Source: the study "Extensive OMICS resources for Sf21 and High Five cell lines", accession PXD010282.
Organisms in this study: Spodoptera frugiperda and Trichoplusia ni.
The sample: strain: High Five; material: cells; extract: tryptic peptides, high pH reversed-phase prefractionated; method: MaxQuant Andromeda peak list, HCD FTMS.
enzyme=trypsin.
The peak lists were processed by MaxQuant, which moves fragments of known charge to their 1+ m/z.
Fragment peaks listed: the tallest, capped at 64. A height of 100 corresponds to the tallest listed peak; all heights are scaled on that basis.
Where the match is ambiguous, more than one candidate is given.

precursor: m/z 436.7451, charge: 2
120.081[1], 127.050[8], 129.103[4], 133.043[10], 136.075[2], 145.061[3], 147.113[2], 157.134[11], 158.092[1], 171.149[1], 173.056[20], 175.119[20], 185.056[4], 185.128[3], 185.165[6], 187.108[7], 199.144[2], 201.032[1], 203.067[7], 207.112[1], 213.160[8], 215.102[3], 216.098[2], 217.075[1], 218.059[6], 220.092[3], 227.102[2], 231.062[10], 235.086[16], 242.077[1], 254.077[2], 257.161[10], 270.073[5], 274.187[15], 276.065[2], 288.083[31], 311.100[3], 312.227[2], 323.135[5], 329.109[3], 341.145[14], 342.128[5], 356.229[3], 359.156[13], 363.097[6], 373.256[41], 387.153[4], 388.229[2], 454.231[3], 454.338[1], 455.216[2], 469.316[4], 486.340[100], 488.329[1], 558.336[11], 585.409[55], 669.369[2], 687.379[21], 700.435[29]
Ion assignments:
ion	m/z
y1	175.12
y2	274.19
y3	373.26
y4	486.34
y5	585.41
y6	700.44
b2	173.06
b3	288.08
b4	387.15
y1-NH3	158.09
y2-NH3	257.16
y3-NH3	356.23
y4-NH3	469.32
b3-H2O	270.07
a2	145.06
a4	359.16
int VV-CO	171.15
int VL-CO	185.17
int DV-CO	187.11
int VV	199.14
int N[Deamidated]D-CO	203.07
int VL	213.16
int DV	215.10
int N[Deamidated]D	231.06
int VLV	312.23
Peptide call: GN[Deamidated]DVLVVR (98%)
Modifications: deamidation on N2
Chemical formula: C37H65N11O13
Calculated monoisotopic mass: 871.4763 Da
Error: -0.8 ppm
Share of listed intensity explained: 71%
Bond coverage: 6 of 7
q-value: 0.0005